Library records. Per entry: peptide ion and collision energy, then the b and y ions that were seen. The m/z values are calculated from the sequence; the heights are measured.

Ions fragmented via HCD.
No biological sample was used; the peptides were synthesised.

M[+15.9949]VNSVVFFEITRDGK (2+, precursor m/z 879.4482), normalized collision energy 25
{147.113, 148}[y1] {204.134, 286}[y2] {247.111, 196}[b2]
{448.186, 168}[b4] {475.262, 142}[y4] {547.254, 235}[b5]
{576.310, 170}[y5] {646.323, 182}[b6] {689.394, 182}[y6]
{756.396, 326}[y13^2] {818.437, 186}[y7] {965.505, 286}[y8]
{1112.573, 706}[y9] {1211.642, 1000}[y10] {1310.710, 186}[y11]
{1397.742, 215}[y12] {1511.785, 230}[y13] {1554.762, 229}[b13]

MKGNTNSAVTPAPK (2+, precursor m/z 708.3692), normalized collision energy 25
{244.166, 867}[y2] {260.143, 412}[b2] {315.203, 101}[y3]
{412.255, 545}[y4] {431.207, 130}[b4] {513.303, 366}[y5]
{532.255, 60}[b5] {612.372, 130}[y6] {642.849, 341}[y13^2]
{683.409, 64}[y7] {733.330, 63}[b7] {770.441, 231}[y8]
{884.484, 247}[y9] {903.435, 251}[b9] {985.531, 196}[y10]
{1004.483, 416}[b10] {1099.574, 90}[y11] {1156.596, 1000}[y12]
{1172.573, 431}[b12]

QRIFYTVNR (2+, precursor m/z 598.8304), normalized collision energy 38
{175.119, 968}[y1] {285.167, 357}[b2] {289.162, 126}[y2]
{354.695, 23}[b5^2] {388.230, 155}[y3] {398.251, 64}[b3]
{405.219, 45}[b6^2] {489.278, 423}[y4] {534.801, 68}[y8^2]
{545.319, 193}[b4] {652.341, 670}[y5] {708.383, 285}[b5]
{799.410, 957}[y6] {809.430, 444}[b6] {908.499, 174}[b7]
{912.494, 1000}[y7] {1022.542, 245}[b8]

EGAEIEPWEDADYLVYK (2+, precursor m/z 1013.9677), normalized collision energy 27
{147.113, 38}[y1] {187.071, 45}[b2] {258.108, 174}[b3]
{310.176, 177}[y2] {387.151, 444}[b4] {409.245, 74}[y3]
{500.235, 229}[b5] {522.329, 58}[y4] {629.278, 234}[b6]
{651.306, 8}[y10^2] {685.392, 108}[y5] {699.832, 196}[y11^2]
{726.330, 13}[b7] {764.354, 24}[y12^2] {800.419, 44}[y6]
{871.456, 66}[y7] {885.417, 5}[y14^2] {912.410, 17}[b8]
{986.483, 99}[y8] {1041.452, 15}[b9] {1115.526, 84}[y9]
{1301.605, 57}[y10] {1342.543, 7}[b12] {1398.658, 1000}[y11]
{1505.607, 7}[b13] {1527.700, 249}[y12] {1618.691, 5}[b14]
{1640.784, 66}[y13] {1717.759, 6}[b15] {1769.827, 5}[y14]

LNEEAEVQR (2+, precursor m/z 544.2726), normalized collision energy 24
{175.119, 163}[y1] {228.134, 738}[b2] {303.178, 217}[y2]
{357.177, 282}[b3] {402.246, 283}[y3] {430.709, 75}[y7^2]
{486.219, 157}[b4] {487.731, 364}[y8^2] {531.289, 460}[y4]
{602.326, 843}[y5] {731.368, 566}[y6] {860.411, 1000}[y7]
{974.454, 224}[y8]

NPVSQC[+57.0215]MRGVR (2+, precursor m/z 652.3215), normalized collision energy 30
{175.119, 1000}[y1] {212.103, 203}[b2] {311.171, 348}[b3]
{331.209, 335}[y3] {546.774, 120}[y9^2] {595.300, 413}[y10^2]
{973.434, 161}[b8] {993.472, 332}[y8] {1129.524, 514}[b10]

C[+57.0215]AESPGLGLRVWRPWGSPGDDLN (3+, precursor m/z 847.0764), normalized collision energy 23
{133.061, 469}[y1] {232.075, 703}[b2] {246.145, 92}[y2]
{361.118, 611}[b3] {448.150, 271}[b4] {630.273, 91}[y6]
{741.885, 62}[b13^2] {790.412, 33}[b14^2] {883.451, 41}[b15^2]
{912.961, 90}[y16^2] {955.478, 159}[b17^2] {998.013, 82}[y18^2]
{1032.515, 145}[b19^2] {1041.515, 30}[b10] {1046.540, 946}[y19^2]
{1057.458, 27}[y10] {1090.056, 709}[y20^2] {1147.542, 1000}[b21^2]
{1154.577, 813}[y21^2] {1190.096, 127}[y22^2] {1204.084, 425}[b22^2]

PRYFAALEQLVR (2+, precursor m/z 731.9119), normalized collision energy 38
{175.119, 1000}[y1] {254.161, 644}[b2] {274.187, 99}[y2]
{353.687, 54}[b6^2] {387.271, 79}[y3] {410.229, 76}[b7^2]
{417.224, 64}[b3] {474.751, 143}[b8^2] {515.330, 385}[y4]
{538.780, 139}[b9^2] {564.293, 49}[b4] {595.322, 43}[b10^2]
{605.335, 18}[y10^2] {635.330, 85}[b5] {644.373, 134}[y5]
{683.385, 197}[y11^2] {706.367, 377}[b6] {757.457, 184}[y6]
{819.451, 344}[b7] {828.494, 332}[y7] {899.531, 492}[y8]
{948.494, 559}[b8] {1046.599, 475}[y9] {1076.552, 393}[b9]
{1189.636, 179}[b10] {1209.663, 839}[y10] {1288.705, 82}[b11]

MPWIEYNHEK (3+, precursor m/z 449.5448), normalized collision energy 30
{147.113, 355}[y1] {207.111, 308}[y3^2] {229.101, 60}[b2]
{276.155, 162}[y2] {413.214, 337}[y3] {415.180, 163}[b3]
{466.727, 190}[y7^2] {527.257, 248}[y4] {528.264, 79}[b4]
{536.239, 703}[b8^2] {559.767, 174}[y8^2] {608.293, 702}[y9^2]
{657.307, 64}[b5] {690.321, 543}[y5] {819.363, 985}[y6]
{820.370, 264}[b6] {932.447, 1000}[y7] {1118.526, 332}[y8]

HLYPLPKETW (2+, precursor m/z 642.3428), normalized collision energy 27
{205.097, 106}[y1] {251.150, 1000}[b2] {306.145, 162}[y2]
{414.214, 492}[b3] {425.253, 12}[b7^2] {435.187, 19}[y3]
{435.740, 24}[y7^2] {489.774, 92}[b8^2] {511.266, 14}[b4]
{517.271, 11}[y8^2] {540.298, 206}[b9^2] {563.282, 31}[y4]
{624.350, 313}[b5] {660.335, 548}[y5] {721.403, 16}[b6]
{773.419, 38}[y6] {849.498, 60}[b7] {870.472, 593}[y7]
{978.541, 73}[b8] {1033.535, 846}[y8] {1079.588, 25}[b9]
{1146.619, 101}[y9]